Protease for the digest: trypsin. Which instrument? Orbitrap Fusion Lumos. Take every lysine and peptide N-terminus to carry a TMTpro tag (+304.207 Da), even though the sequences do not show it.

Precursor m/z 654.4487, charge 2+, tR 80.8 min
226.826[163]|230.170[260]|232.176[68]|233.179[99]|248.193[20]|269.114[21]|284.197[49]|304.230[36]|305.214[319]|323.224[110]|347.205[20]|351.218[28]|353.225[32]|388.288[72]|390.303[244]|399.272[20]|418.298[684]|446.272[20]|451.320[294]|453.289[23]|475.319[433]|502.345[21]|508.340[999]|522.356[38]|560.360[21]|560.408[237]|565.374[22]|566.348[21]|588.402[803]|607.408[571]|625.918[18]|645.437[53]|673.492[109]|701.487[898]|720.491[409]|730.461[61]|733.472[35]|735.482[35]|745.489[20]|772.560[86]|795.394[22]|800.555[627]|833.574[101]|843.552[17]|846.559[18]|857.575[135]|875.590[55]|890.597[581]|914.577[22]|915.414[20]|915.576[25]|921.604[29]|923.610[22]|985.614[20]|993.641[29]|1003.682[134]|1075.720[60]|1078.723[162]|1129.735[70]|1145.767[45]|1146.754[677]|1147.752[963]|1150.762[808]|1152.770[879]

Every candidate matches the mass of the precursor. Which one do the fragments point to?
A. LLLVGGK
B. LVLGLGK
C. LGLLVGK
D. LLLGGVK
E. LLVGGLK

Option C.

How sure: 95%
Marked peaks: 284.197 internal-GLL | 305.214 whole tag | 390.303 a1 | 418.298 b1 | 451.320 y1 | 475.319 b2 | 508.340 y2 | 560.408 a3 | 588.402 b3 | 607.408 y3 | 645.437 prec-H2O++ | 673.492 a4 | 701.487 b4 | 720.491 y4 | 772.560 a5 | 800.555 b5 | 833.574 y5 | 857.575 b6 | 890.597 y6